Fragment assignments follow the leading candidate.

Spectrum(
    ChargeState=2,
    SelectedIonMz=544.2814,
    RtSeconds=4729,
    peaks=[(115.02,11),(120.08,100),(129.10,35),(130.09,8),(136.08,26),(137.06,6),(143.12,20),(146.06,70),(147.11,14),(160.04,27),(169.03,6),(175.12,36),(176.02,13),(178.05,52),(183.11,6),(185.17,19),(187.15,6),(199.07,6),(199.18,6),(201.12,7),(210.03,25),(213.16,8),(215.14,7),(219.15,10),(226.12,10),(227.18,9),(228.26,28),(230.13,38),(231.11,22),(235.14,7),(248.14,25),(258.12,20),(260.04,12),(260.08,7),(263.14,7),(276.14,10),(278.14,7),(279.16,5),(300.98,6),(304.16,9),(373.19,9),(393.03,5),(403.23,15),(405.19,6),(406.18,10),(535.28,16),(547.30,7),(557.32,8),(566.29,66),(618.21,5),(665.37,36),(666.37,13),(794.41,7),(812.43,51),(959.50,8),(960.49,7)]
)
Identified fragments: imm(F) (120.08), imm(Y) (136.08), y1 (175.12), a2 (248.14), b2-H2O (258.12), b2 (276.14), y2 (304.16), y3 (403.23), b3-H2O (405.19), p-H2O(2+) (535.28), y4 (566.29), y6 (812.43), y7 (959.50)
Possible sequences:
1) QFFVYVER [99%]
Formula: C53H74N12O13 | Calculated monoisotopic mass: 1086.5498 Da | Precursor error: -1.5 ppm | Protein match: Eukaryotic initiation factor 4A (LOC112462002, A0A6J1QQK2) | Residues: 265-272

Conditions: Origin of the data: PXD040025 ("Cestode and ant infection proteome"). Organism of origin: Temnothorax nylanderi. Proteolytic enzyme: trypsin. Acquisition: HCD on Q Exactive HF.